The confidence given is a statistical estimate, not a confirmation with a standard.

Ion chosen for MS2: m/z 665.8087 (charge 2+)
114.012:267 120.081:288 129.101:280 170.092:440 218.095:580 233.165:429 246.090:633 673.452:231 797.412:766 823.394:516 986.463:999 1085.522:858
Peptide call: NMVYNEYLER - probable, 90%
Chemical formula: C58H87N15O19S | Error: +0.4 ppm | Cleavages seen: 3 of 9 | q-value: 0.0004 | Protein match: Transcription termination/antitermination protein NusA (nusA, A0A2A5TAB1) | Protein positions: 124-133 | Taxon: Eubacterium maltosivorans | Order not fixed by the main ion series: N1-M2, N5-R10
Annotated peaks: a2 (218.095), b2 (246.090), y6 (823.394), y7 (986.463), y8 (1085.522)

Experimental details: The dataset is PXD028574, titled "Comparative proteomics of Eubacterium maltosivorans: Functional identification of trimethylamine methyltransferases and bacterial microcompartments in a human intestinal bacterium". The biological source of the sample is Eubacterium maltosivorans. Conditions of this sample: material: cells; medium: basal medium with 2.5 g/L peptone and 2.5 g/L yeast extract; time: late exponential phase. The proteins underwent trypsin digestion. Instrument: Orbitrap Exploris 480, HCD.